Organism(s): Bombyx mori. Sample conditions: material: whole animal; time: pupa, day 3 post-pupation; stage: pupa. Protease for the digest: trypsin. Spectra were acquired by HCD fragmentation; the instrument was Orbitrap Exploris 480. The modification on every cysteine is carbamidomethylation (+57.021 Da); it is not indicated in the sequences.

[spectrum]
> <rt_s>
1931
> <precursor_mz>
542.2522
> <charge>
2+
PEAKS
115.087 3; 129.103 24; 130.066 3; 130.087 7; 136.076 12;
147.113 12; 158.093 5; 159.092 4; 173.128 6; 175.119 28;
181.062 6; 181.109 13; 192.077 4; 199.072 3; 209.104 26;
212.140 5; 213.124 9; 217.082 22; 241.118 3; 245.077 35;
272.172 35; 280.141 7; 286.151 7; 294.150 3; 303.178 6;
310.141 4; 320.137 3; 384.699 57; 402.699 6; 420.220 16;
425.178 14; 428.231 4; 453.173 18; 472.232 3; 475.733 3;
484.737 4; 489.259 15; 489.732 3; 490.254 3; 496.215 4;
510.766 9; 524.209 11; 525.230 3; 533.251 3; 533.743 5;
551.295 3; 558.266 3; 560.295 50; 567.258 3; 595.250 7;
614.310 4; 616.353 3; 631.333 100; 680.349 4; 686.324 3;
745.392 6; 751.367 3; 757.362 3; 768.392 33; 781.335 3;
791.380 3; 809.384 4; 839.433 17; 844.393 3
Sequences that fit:
1. DEAHAAWQR (confidence 99%)
Formula: C46H66N16O15
Theoretical neutral mass: 1082.4894 Da
Precursor error: +0.5 ppm
Bond coverage: 8 of 8
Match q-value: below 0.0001
Fragment assignments: y1-NH3+ 158.093; immonium W 159.092; y1+ 175.119; internal-AH-CO 181.109; internal-AH 209.104; a2+ 217.082; b2+ 245.077; internal-AHA 280.141; y2-NH3+ 286.151; y2+ 303.178; y6++ 384.699; y7++ 420.220; a4+ 425.178; b4+ 453.173; y3-NH3+ 472.232; y8-H2O++ 475.733; y8++ 484.737; y3+ 489.259; a5+ 496.215; b5+ 524.209; precursor-H2O++ 533.251; precursor-NH3++ 533.743; y4+ 560.295; b6+ 595.250; y5-NH3+ 614.310; y5+ 631.333; y6-NH3+ 751.367; y6+ 768.392; b7+ 781.335; y7+ 839.433